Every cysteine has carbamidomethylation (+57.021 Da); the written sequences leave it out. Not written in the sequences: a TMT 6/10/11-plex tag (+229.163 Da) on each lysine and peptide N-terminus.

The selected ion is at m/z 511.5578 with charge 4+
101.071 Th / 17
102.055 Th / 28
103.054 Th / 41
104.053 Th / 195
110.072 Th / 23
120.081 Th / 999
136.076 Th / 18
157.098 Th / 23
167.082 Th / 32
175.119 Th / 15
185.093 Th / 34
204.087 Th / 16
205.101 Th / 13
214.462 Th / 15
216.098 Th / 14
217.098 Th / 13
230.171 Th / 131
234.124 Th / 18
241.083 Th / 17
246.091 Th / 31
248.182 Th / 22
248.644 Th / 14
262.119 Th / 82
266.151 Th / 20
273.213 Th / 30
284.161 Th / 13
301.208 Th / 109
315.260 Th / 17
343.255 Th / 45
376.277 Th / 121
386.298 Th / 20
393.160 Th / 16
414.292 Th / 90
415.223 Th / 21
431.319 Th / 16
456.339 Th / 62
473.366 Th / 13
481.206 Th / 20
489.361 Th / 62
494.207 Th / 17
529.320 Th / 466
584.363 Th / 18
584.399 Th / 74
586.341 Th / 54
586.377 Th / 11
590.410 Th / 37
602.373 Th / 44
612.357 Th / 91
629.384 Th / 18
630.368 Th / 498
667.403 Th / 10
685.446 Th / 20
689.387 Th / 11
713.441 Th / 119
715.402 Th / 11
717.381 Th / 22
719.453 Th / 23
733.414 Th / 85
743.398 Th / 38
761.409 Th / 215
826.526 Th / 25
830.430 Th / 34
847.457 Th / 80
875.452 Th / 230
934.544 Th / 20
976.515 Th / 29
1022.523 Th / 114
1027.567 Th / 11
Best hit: ILQELPSVSQETLK (prob. 90%)
Modifications: only the fixed ones
Calculated mass: 2042.2029 Da
Precursor error: -0.4 ppm
Intensity explained: 16%
Protein: Protein IWS1 homolog (IWS1, Q96ST2)
Taxon: Homo sapiens
Stretches of unproven order: P6-V8, S9-Q10
Peak labels: {"101.071": "Q immonium", "102.055": "E immonium", "230.171": "intact tag", "315.260": "a1", "343.255": "b1", "376.277": "y1", "456.339": "b2", "489.361": "y2", "584.399": "b3", "590.410": "y3", "685.446": "a4", "713.441": "b4", "719.453": "y4", "826.526": "b5", "934.544": "y6"}

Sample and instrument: Sample: Homo sapiens. Sample details: strain: iPSC line with NKX2-1 GFP and SFTPC tdTomato reporters; material: iPSC-derived alveolar epithelial type 2 cells; genotype: doxycycline-inducible KRAS G12D in AAVS1; extract: whole proteome; tmt mix: doxycycline vs vehicle. Proteins were subjected to digestion with trypsin. Data were collected on Q Exactive HF-X. Where isotope peaks gave a fragment's charge, it was converted to its singly charged m/z.